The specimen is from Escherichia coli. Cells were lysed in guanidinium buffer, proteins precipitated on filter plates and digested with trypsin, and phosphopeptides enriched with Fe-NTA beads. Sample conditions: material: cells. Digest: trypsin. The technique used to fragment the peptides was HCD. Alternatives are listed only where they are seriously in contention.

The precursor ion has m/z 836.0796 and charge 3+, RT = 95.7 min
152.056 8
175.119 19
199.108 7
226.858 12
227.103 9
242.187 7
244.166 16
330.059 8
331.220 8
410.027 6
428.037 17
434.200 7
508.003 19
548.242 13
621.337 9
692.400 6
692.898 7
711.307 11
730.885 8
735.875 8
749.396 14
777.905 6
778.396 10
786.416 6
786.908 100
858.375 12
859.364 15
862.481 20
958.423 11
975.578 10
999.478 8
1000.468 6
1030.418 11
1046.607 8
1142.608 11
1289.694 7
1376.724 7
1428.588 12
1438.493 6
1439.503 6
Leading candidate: HFMNASGGGVTASGGEAILQAEFVR
Match confidence: probable, 90%
PTMs: none; Elemental formula: C108H168N32O35S; Monoisotopic mass: 2505.2071 Da; Precursor error: +4.0 ppm; Intensity explained: 24%; Cleavages seen: 10 of 24; Source protein: Pyruvate formate-lyase 1-activating enzyme (pflA, P0A9N6); Residues: 65-89; Organism: Escherichia coli; Precursor neutral mass: 2505.217 Da; Residues whose order the peaks leave open: H1-G9, T11-A12, G14-E16, A21-V24
Peaks accounted for:
175.119  y1
621.337  y5
749.396  y6
859.364  b9
862.481  y7
958.423  b10
975.578  y8
1046.607  y9
1289.694  y12
1376.724  y13